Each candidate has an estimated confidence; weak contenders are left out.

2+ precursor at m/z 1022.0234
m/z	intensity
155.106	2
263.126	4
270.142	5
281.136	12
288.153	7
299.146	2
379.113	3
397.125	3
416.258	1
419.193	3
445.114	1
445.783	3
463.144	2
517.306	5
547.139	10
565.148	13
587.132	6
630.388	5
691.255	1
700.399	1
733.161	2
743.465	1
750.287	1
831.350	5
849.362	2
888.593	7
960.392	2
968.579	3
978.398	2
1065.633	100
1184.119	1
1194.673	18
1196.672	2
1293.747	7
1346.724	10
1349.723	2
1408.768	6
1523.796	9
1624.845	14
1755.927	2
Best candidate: SSIMTDDVEPPQLLTRQL
Reliability: 99%
Mods: none; Error: -1.5 ppm; Bond coverage: 12 of 17; Protein's organism: Caenorhabditis elegans; Precursor neutral mass: 2042.032 Da
Annotation:
155.106	2	?
263.126	4	?
270.142	5	b3-H2O
281.136	12	?
288.153	7	b3
299.146	2	?
379.113	3	?
397.125	3	?
416.258	1	y3
419.193	3	b4
445.114	1	?
445.783	3	?
463.144	2	internal MTDD
517.306	5	y4
547.139	10	?
565.148	13	?
587.132	6	?
630.388	5	y5
691.255	1	?
700.399	1	?
733.161	2	?
743.465	1	y6
750.287	1	b7
831.350	5	b8-H2O
849.362	2	b8
888.593	7	?
960.392	2	b9-H2O
968.579	3	y8
978.398	2	b9
1065.633	100	y9
1184.119	1	?
1194.673	18	y10
1196.672	2	?
1293.747	7	y11
1346.724	10	?
1349.723	2	?
1408.768	6	y12
1523.796	9	y13
1624.845	14	y14
1755.927	2	?

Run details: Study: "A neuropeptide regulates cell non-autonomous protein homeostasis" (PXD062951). Species: Caenorhabditis elegans. Sample details: material: whole worms (adult hermaphrodites); time: day 2 of adulthood; medium: liquid culture with E. coli OP50; extract: methanol/water/acetic acid peptide extract, delipidated, size-excluded, C18 desalted. Measurement was carried out with no protease digestion. The mass spectrometer used for acquisition was Q Exactive.